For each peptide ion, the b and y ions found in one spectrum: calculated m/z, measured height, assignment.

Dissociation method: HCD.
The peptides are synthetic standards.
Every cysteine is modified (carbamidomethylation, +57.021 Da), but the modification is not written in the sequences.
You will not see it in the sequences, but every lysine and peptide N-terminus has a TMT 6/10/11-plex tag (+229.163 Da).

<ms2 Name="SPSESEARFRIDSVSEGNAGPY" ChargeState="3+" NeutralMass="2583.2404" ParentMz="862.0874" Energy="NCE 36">
<ms2>
  <Peak mz="279.134" intensity="100" ion="y2"/>
  <Peak mz="802.915" intensity="41" ion="b12(2+)"/>
  <Peak mz="336.155" intensity="30" ion="y3"/>
  <Peak mz="317.202" intensity="27" ion="b1"/>
  <Peak mz="846.404" intensity="23" ion="b6"/>
  <Peak mz="869.929" intensity="23" ion="y16(2+)"/>
  <Peak mz="717.362" intensity="16" ion="b5"/>
  <Peak mz="630.330" intensity="12" ion="b4"/>
  <Peak mz="1153.564" intensity="11" ion="b20(2+)"/>
  <Peak mz="1134.530" intensity="10" ion="y21(2+)"/>
  <Peak mz="1089.535" intensity="9" ion="b18(2+)"/>
  <Peak mz="688.860" intensity="8" ion="b10(2+)"/>
  <Peak mz="977.966" intensity="7" ion="y18(2+)"/>
  <Peak mz="182.081" intensity="5" ion="y1"/>
  <Peak mz="537.275" intensity="5" ion="b8(2+)"/>
  <Peak mz="1125.053" intensity="5" ion="b19(2+)"/>
  <Peak mz="407.193" intensity="3" ion="y4"/>
  <Peak mz="501.287" intensity="3" ion="b3"/>
  <Peak mz="917.441" intensity="3" ion="b7"/>
  <Peak mz="1004.003" intensity="3" ion="b16(2+)"/>
  <Peak mz="1032.513" intensity="3" ion="b17(2+)"/>
  <Peak mz="578.257" intensity="2" ion="y6"/>
  <Peak mz="895.965" intensity="2" ion="b14(2+)"/>
  <Peak mz="980.432" intensity="2" ion="y10"/>
  <Peak mz="610.809" intensity="1" ion="b9(2+)"/>
</ms2>
</ms2>

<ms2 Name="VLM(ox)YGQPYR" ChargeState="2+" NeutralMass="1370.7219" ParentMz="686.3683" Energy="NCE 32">
<ms2>
  <Peak mz="329.239" intensity="100" ion="b1"/>
  <Peak mz="175.119" intensity="87" ion="y1"/>
  <Peak mz="442.323" intensity="52" ion="b2"/>
  <Peak mz="937.501" intensity="49" ion="b6"/>
  <Peak mz="783.378" intensity="37" ion="y6"/>
  <Peak mz="435.235" intensity="27" ion="y3"/>
  <Peak mz="1043.498" intensity="27" ion="y8"/>
  <Peak mz="589.358" intensity="20" ion="b3"/>
  <Peak mz="620.315" intensity="16" ion="y5"/>
  <Peak mz="809.443" intensity="13" ion="b5"/>
  <Peak mz="1197.618" intensity="9" ion="b8"/>
  <Peak mz="752.421" intensity="8" ion="b4"/>
  <Peak mz="563.294" intensity="7" ion="y4"/>
  <Peak mz="392.193" intensity="5" ion="y6(2+)"/>
</ms2>
</ms2>

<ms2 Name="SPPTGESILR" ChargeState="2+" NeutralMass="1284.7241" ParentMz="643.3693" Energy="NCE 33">
<ms2>
  <Peak mz="317.202" intensity="100" ion="b1"/>
  <Peak mz="485.272" intensity="57" ion="y9(2+)"/>
  <Peak mz="175.119" intensity="38" ion="y1"/>
  <Peak mz="969.536" intensity="34" ion="y9"/>
  <Peak mz="488.319" intensity="18" ion="y4"/>
  <Peak mz="436.745" intensity="8" ion="y8(2+)"/>
  <Peak mz="798.419" intensity="7" ion="b6"/>
  <Peak mz="872.484" intensity="6" ion="y8"/>
  <Peak mz="885.452" intensity="6" ion="b7"/>
  <Peak mz="998.536" intensity="5" ion="b8"/>
  <Peak mz="288.203" intensity="4" ion="y2"/>
  <Peak mz="612.355" intensity="4" ion="b4"/>
  <Peak mz="1111.620" intensity="4" ion="b9"/>
  <Peak mz="401.287" intensity="2" ion="y3"/>
  <Peak mz="669.377" intensity="2" ion="b5"/>
  <Peak mz="674.383" intensity="2" ion="y6"/>
  <Peak mz="775.431" intensity="2" ion="y7"/>
  <Peak mz="414.255" intensity="1" ion="b2"/>
</ms2>
</ms2>

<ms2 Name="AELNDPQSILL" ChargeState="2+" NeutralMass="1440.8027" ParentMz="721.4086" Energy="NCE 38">
<ms2>
  <Peak mz="772.404" intensity="100" ion="b5"/>
  <Peak mz="657.377" intensity="16" ion="b4"/>
  <Peak mz="430.250" intensity="10" ion="b2"/>
  <Peak mz="245.186" intensity="6" ion="y2"/>
  <Peak mz="543.334" intensity="6" ion="b3"/>
  <Peak mz="869.457" intensity="5" ion="b6"/>
  <Peak mz="1084.547" intensity="4" ion="b8"/>
  <Peak mz="301.207" intensity="3" ion="b1"/>
  <Peak mz="997.515" intensity="3" ion="b7"/>
  <Peak mz="132.102" intensity="2" ion="y1"/>
</ms2>
</ms2>

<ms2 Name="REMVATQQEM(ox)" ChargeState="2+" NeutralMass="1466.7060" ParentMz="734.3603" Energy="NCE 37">
<ms2>
  <Peak mz="587.316" intensity="100" ion="b8(2+)"/>
  <Peak mz="523.287" intensity="84" ion="b7(2+)"/>
  <Peak mz="651.837" intensity="80" ion="b9(2+)"/>
  <Peak mz="1045.566" intensity="80" ion="b7"/>
  <Peak mz="166.053" intensity="54" ion="y1"/>
  <Peak mz="917.508" intensity="40" ion="b6"/>
  <Peak mz="816.460" intensity="39" ion="b5"/>
  <Peak mz="745.423" intensity="38" ion="b4"/>
  <Peak mz="1173.625" intensity="28" ion="b8"/>
  <Peak mz="459.257" intensity="23" ion="b6(2+)"/>
  <Peak mz="408.734" intensity="19" ion="b5(2+)"/>
  <Peak mz="646.354" intensity="19" ion="b3"/>
  <Peak mz="386.271" intensity="13" ion="b1"/>
  <Peak mz="1302.667" intensity="13" ion="b9"/>
  <Peak mz="515.314" intensity="11" ion="b2"/>
  <Peak mz="295.096" intensity="8" ion="y2"/>
  <Peak mz="423.154" intensity="4" ion="y3"/>
</ms2>
</ms2>